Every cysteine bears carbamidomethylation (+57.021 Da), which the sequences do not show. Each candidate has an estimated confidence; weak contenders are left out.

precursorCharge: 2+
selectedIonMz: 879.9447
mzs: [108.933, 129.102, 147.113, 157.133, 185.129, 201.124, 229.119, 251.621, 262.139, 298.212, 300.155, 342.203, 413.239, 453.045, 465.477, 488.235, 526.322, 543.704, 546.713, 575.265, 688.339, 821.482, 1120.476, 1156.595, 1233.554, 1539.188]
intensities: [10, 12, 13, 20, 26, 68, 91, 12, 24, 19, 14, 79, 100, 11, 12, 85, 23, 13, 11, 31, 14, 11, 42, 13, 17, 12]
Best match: DIIAILGMDELSPEDK - almost certain
Molecular formula: C76H127N17O28S | Monoisotopic mass: 1757.8757 Da | Mass error: -0.5 ppm | Intensity explained: 85% | Bond coverage: 10 of 15 | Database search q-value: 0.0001 | Protein: ATP synthase subunit beta (atpD, Q0K5M7) | Location: 379-394 | Measured neutral mass: 1757.875 Da | Residues whose order the peaks leave open: D1-I2, G7-E10, P13-E14
Identified fragments: 147.113 is y(1) +K, 262.139 is y(2) +D, 488.235 is y(4) +PE, 575.265 is y(5) +S, 688.339 is y(6) +L, 1120.476 is y(10), 1233.554 is y(11) +L, 229.119 is b(2) +DI, 342.203 is b(3) +I, 413.239 is b(4) +A, 526.322 is b(5) +I, 129.102 is y(1)-H2O, 201.124 is a(2), 157.133 is internal-IA-CO, 185.129 is internal-IA, 298.212 is internal-IIA

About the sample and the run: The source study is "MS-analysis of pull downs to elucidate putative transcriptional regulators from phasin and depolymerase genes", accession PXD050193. Sample species: Cupriavidus necator H16. Sample conditions: strain: Re2058/pCB113 (derived from H16); material: promoter pull-down eluate from crude protein extract; medium: mineral salts medium with canola oil and urea; treatment: promoter DNA pull-down. Digested with trypsin. The experiment used Q Exactive HF as its mass spectrometer. Where isotope peaks gave a fragment's charge, it was converted to its singly charged m/z.